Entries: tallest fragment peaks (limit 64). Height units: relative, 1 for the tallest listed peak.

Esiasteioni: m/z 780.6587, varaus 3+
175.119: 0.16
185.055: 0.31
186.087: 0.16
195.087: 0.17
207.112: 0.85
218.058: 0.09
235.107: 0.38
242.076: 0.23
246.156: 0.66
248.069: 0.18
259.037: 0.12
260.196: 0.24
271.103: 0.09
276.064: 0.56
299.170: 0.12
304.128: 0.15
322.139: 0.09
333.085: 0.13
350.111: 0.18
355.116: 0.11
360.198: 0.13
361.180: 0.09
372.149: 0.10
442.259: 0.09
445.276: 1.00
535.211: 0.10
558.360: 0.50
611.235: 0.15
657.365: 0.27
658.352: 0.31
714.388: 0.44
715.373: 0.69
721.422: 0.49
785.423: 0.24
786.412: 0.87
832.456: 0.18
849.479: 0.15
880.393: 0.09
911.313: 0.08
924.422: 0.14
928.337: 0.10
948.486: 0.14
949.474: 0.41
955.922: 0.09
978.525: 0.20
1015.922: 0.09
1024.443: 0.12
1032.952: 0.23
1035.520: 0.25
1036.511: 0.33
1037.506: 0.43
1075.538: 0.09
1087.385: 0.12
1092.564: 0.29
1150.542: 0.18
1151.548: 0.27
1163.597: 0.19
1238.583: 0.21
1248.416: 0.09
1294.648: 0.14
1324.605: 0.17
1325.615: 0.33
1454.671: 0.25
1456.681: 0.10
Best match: DC(cam)GC(cam)AQGHC(cam)MANEQYIGQLK - firm, 99%
Modifications: carbamidomethylation on C2, carbamidomethylation on C4 and carbamidomethylation on C9; Calculated mass: 2338.9551 Da; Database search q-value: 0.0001; Source protein: Alanine--glyoxylate aminotransferase 2, mitochondrial (AGXT2, A0A671W0F8); Protein positions: 256-275; Organism: Sparus aurata; Observed mass: 2338.954 Da; Order not shown by the fragments: D1-C2, A5-H8, G17-Q18, L19-K20
Annotated peaks:
mz,ion
260.20,y2
445.28,y4
558.36,y5
721.42,y6
849.48,y7
978.53,y8
1092.56,y9
1163.60,y10
1294.65,y11
1454.67,y12
924.42,y16(2+)
1032.95,y18(2+)
276.06,b2
333.09,b3
832.46,y7-NH3
1075.54,y9-NH3
880.39,y15-NH3(2+)
1024.44,y18-NH3(2+)
248.07,a2
299.17,int. IGQ
355.12,int. GHC(cam)
372.15,int. NEQ
535.21,int. NEQY

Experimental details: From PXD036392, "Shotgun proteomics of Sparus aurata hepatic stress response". Sample species: Sparus aurata. Conditions of this sample: material: liver; trial: net handling; time: 45 days. Peptides were generated by digestion with trypsin. Measurements were performed with Q Exactive as the instrument.